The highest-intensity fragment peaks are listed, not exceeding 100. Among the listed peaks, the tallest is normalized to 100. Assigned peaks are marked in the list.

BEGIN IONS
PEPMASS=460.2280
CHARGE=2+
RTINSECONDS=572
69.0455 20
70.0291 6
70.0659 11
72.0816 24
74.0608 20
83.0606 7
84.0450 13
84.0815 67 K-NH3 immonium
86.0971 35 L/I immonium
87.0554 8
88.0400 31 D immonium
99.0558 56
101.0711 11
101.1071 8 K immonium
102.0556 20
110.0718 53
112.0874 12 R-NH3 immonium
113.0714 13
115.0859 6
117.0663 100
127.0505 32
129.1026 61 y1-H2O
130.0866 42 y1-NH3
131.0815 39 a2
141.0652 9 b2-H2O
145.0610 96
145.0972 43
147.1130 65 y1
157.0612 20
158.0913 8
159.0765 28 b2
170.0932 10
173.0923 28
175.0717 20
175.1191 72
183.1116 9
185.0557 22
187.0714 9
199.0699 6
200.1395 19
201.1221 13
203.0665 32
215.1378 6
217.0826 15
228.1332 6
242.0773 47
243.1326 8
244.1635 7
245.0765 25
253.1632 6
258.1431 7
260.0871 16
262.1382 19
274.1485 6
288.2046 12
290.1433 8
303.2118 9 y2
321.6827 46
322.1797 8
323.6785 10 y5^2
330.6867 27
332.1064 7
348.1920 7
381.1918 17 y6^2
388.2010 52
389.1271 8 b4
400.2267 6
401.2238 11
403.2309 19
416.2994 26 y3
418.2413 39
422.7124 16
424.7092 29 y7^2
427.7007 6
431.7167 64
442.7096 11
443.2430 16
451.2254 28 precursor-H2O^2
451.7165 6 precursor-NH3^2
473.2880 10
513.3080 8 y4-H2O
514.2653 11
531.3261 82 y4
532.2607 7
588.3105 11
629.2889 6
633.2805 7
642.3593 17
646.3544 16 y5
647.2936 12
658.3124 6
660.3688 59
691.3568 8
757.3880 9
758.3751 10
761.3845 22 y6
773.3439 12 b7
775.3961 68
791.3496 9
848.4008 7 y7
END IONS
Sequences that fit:
* ASDDDIRK [99%]
Modified residues: none
Monoisotopic mass: 918.4407 Da
Explained intensity: 30%
Bond coverage: 7 of 7
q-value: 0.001
From protein: DnaJ homolog subfamily B member 1 (dnj-1, Q17438)
Species: Caenorhabditis elegans
Measured neutral mass: 918.441 Da
Stretches of unproven order: none

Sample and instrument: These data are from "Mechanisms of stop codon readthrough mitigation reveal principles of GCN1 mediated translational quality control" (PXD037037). Species in the dataset: Caenorhabditis elegans and Homo sapiens. The peptides come from proteins digested with trypsin. Run on Q Exactive HF, fragmented with HCD.